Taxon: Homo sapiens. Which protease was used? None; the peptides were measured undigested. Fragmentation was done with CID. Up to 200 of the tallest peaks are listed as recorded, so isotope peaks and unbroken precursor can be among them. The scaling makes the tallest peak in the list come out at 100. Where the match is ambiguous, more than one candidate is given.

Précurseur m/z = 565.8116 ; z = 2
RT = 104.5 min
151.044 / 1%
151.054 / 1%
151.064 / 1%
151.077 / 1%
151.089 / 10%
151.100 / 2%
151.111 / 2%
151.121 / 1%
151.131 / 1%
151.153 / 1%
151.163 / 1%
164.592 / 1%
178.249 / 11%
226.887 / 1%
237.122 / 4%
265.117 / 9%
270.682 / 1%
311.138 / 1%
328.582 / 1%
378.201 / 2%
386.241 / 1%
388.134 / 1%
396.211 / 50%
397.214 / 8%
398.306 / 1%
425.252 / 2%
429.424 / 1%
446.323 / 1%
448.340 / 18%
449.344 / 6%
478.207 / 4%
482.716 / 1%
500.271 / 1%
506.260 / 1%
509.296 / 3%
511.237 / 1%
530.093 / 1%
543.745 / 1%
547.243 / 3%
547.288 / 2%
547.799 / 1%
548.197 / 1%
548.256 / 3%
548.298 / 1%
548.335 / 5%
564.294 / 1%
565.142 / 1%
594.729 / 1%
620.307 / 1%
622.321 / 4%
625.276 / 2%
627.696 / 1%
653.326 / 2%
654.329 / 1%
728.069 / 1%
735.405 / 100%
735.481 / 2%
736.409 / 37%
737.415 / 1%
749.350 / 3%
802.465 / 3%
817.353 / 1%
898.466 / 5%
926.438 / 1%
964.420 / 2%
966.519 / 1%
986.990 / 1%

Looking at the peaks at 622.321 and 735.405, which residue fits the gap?
The separation is 113.084, consistent with leucine or isoleucine (L/I) at residue mass 113.084.

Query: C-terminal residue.
That is leucine or isoleucine (L/I).

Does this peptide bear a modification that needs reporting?
No modification to report.

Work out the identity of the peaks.
y3 at 396.211 | y4 at 509.296 | b2 at 311.138 | b5 at 622.321 | b6 at 735.405 | b7 at 898.466 | y3-H2O at 378.201 | y7-H2O at 802.465 | YT-CO internal at 237.122 | YT internal at 265.117 | y3 M+1 at 397.214 | b6 M+1 at 736.409 | b6 M+2 at 737.415

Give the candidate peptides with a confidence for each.
FYPTLLYTL [0.95]